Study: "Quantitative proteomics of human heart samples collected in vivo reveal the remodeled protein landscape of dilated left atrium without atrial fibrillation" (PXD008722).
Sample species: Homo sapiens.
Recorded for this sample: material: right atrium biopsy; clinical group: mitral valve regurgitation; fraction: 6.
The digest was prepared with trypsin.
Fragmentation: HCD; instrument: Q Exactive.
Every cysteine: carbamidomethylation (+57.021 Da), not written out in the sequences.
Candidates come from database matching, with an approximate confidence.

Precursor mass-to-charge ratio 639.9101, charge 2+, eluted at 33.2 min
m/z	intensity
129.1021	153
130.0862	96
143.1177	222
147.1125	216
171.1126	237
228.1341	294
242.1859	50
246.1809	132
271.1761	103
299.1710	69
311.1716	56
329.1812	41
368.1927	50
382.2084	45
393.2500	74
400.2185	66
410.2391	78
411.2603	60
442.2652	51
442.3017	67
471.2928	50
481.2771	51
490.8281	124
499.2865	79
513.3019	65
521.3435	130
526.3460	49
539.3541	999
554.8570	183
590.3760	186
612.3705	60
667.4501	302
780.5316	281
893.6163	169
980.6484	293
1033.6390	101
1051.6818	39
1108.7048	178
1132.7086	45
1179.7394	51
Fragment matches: [(129.1021, "y1-H2O"), (130.0862, "y1-NH3"), (143.1177, "a2"), (147.1125, "y1"), (171.1126, "b2"), (228.1341, "b3"), (242.1859, "internal LK"), (246.1809, "y2"), (271.1761, "a4"), (299.1710, "b4"), (329.1812, "internal GASL"), (368.1927, "b5-H2O"), (393.2500, "internal PPVV"), (442.3017, "y4"), (471.2928, "a6"), (481.2771, "b6-H2O"), (490.8281, "y9²⁺"), (499.2865, "b6"), (526.3460, "y10²⁺"), (539.3541, "y5"), (554.8570, "y11²⁺"), (590.3760, "y12²⁺"), (612.3705, "b7"), (667.4501, "y6"), (780.5316, "y7"), (893.6163, "y8"), (980.6484, "y9"), (1033.6390, "b11"), (1051.6818, "y10"), (1108.7048, "y11"), (1132.7086, "b12"), (1179.7394, "y12")]
Candidates: {"VAGASLLKPPVVK": 0.99}
Mods: none
Theoretical neutral mass: 1277.8071 Da
Error: -1.1 ppm
Intensity explained: 90%
Bonds covered: 11 of 12
Protein: Myosin-binding protein C, cardiac-type (MYBPC3, Q14896)
Protein positions: 178-190
Species: Homo sapiens